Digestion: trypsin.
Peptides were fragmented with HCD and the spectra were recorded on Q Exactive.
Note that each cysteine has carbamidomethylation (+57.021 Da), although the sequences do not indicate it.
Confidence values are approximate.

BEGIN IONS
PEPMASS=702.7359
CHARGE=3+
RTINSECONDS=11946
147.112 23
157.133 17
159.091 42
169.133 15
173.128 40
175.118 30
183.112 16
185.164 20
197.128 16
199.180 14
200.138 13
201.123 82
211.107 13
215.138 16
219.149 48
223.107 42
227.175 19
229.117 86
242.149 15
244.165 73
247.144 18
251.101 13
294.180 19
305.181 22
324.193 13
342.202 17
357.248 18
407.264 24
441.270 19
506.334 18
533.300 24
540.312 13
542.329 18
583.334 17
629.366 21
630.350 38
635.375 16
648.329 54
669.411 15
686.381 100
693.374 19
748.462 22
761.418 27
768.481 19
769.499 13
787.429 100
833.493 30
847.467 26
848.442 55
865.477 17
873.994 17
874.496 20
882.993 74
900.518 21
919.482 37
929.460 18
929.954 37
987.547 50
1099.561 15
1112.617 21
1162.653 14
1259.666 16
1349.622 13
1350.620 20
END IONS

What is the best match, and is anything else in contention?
{"EVLPPVLVNSASLTGSGQLPK": "probable"}

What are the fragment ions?
147.112 [y1]; 244.165 [y2]; 357.248 [y3]; 542.329 [y5]; 629.366 [y6]; 686.381 [y7]; 787.429 [y8]; 900.518 [y9]; 987.547 [y10]; 1259.666 [y13]; 882.993 [y18^2]; 229.117 [b2]; 342.202 [b3]; 635.375 [b6]; 748.462 [b7]; 873.994 [y18-H2O^2]; 211.107 [b2-H2O]; 324.193 [b3-H2O]; 201.123 [a2]; 169.133 [PV-CO internal]; 197.128 [PV internal]; 215.138 [LT internal]; 242.149 [QL internal]; 294.180 [PPV internal]; 407.264 [VLPP internal]; 506.334 [PPVLV internal]; 874.496 [y18-H2O^2 13C]

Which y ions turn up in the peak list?
y1, y2, y3, y5, y6, y7, y8, y9, y10, y13 and y18.

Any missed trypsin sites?
It has none.